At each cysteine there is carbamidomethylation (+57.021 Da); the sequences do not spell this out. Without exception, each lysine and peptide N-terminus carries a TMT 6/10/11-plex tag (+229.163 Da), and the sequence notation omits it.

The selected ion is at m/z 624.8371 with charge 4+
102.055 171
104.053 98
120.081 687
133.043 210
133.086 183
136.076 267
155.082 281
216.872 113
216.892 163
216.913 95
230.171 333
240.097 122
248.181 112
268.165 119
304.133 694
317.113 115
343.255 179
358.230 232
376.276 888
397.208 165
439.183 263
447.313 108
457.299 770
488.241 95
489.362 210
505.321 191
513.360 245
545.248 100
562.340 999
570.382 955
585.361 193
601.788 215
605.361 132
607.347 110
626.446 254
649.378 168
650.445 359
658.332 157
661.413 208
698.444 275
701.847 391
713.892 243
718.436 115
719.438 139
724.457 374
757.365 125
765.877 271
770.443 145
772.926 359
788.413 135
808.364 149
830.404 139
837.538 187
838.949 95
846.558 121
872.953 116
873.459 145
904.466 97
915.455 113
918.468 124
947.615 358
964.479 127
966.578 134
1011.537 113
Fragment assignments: 102.055 -> immonium E; 104.053 -> immonium M; 133.043 -> immonium C(cam); 155.082 -> int(PG); 230.171 -> intact tag; 268.165 -> int(IPG); 358.230 -> b1; 376.276 -> y1; 397.208 -> int(PGLE); 457.299 -> b2; 505.321 -> y2; 545.248 -> y7++; 562.340 -> y3; 570.382 -> b3; 601.788 -> y8++; 658.332 -> y9++; 661.413 -> y4; 701.847 -> y10++; 724.457 -> b5; 757.365 -> y11-NH3++; 765.877 -> y11++; 830.404 -> y12++; 837.538 -> b6; 915.455 -> y14++; 966.578 -> b7
Top candidate: QVIPGLEQSLLDMCVGEK and a sodium ion in place of a proton (+21.982 Da), position not fixed by the fragments
How sure: probable
Protein: peptidylprolyl isomerase (Fkbp11, A6KCA2)

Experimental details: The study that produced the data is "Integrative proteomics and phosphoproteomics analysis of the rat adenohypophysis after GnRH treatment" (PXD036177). Taxonomy: Rattus norvegicus. The proteins underwent trypsin digestion. Recorded with HCD fragmentation (instrument: Q Exactive HF).